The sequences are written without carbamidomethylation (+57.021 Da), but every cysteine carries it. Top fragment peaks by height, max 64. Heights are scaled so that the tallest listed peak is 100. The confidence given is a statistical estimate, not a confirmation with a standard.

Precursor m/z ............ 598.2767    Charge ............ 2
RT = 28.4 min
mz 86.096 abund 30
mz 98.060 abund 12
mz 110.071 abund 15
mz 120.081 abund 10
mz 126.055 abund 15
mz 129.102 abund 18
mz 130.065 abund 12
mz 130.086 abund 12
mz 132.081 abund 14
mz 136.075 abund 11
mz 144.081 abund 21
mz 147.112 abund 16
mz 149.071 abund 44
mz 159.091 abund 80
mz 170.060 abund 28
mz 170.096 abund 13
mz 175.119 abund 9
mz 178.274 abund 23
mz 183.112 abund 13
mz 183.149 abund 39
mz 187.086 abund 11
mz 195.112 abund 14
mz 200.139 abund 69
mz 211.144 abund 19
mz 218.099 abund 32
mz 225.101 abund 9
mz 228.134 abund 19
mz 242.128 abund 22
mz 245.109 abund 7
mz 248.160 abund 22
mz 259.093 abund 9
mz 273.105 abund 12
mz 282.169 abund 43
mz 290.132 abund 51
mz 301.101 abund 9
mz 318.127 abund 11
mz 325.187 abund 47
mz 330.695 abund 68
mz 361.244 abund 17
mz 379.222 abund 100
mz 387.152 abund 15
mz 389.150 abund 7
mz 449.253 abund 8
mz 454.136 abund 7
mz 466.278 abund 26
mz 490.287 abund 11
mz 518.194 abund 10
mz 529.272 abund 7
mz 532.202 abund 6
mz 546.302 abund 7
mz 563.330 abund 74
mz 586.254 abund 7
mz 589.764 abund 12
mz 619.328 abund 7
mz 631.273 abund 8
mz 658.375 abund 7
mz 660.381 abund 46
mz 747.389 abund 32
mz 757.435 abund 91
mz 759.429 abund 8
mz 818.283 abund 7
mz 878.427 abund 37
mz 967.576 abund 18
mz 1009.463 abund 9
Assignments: 86.096 Imm-L/I | 129.102 y1-H2O | 130.086 y1-NH3 | 147.112 y1 | 159.091 Imm-W | 248.160 y2 | 290.132 a2 | 318.127 b2 | 361.244 y3 | 387.152 internal GAEE | 389.150 internal MGAE | 490.287 y4 | 589.764 parent-NH3++ | 619.328 y5 | 747.389 y7 | 878.427 y8 | 1009.463 y9
Likeliest peptide: WMMGAEELTK
Estimated confidence: 99%
Modified residues: none
Chemical formula: C52H82N12O16S2
Calculated mass: 1194.5413 Da
Mass error: -2.1 ppm
Intensity explained: 26%
Cleavages seen: 8 of 9
Protein: Receptor-type tyrosine-protein phosphatase F (PTPRF, P10586)
Location: 265-274
Taxon: Homo sapiens
Order taken from the database: G4-A5
Apparently also in the isolation window: NLPLPPPPPPR, 2+, precursor 597.85. Ions: 175.119 y1 | 228.134 b2 | 325.187 b3 | 466.278 y4 | 563.330 y5 | 660.381 y6 | 757.435 y7 | 967.576 y9

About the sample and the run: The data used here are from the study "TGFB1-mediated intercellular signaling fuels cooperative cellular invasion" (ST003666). Sample origin: Homo sapiens. Conditioned media from leader and follower cultures; label-free LC-MS/MS proteomics on Orbitrap Fusion Lumos, searched against human UniProtKB/Swiss-Prot. Recorded for this sample: material: conditioned medium; strain: leader subpopulation. Peptides were produced with trypsin as the protease. Acquired on Thermo Orbitrap Fusion Lumos Tribrid with HCD.